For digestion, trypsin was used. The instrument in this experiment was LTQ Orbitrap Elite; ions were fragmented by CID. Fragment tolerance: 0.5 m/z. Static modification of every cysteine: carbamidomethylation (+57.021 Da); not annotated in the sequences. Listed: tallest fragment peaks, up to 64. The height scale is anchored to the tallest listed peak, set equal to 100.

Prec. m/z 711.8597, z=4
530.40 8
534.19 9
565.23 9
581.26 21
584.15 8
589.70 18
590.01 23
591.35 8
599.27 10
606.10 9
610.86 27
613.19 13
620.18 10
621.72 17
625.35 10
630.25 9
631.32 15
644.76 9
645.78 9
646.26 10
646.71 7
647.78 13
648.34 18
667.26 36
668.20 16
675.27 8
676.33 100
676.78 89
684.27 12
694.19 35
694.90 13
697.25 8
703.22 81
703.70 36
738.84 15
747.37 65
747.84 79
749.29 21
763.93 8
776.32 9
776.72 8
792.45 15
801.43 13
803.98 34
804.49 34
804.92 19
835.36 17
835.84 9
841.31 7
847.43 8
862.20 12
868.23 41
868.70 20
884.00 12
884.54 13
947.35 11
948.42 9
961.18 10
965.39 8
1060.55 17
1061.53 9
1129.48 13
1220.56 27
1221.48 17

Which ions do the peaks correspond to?
631.32 is y6 | 801.43 is y8 | 803.98 is y16(2+) | 884.00 is y17(2+) | 703.70 is y20(3+) | 868.23 is y24(3+) | 965.39 is b8 | 776.72 is b21(3+) | 947.35 is b8-H2O | 1060.55 is b9-H2O | 1220.56 is b10-H2O | 676.33 is y13(2+) or b11(2+) | 747.37 is y15(2+) or b13(2+) | 1061.53 is b9-H2O 13C | 1221.48 is b10-H2O 13C

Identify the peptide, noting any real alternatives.
EIVEEHLDLCLAAGINHEGINAEVAK, probability 0.99

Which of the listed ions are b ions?
b8 and b21.

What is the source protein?
Glutamine synthetase (A4A59_00010, A0A154IS95, Rhizobium leguminosarum), residues 150 to 175; it is shared, with other genes numbering 30.

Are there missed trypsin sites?
Zero.

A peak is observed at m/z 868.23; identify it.
Assignment for m/z 868.23: y24(3+), i.e. the last 24 residues (VEEHLDLCLAAGINHEGINAEVAK), charge 3+.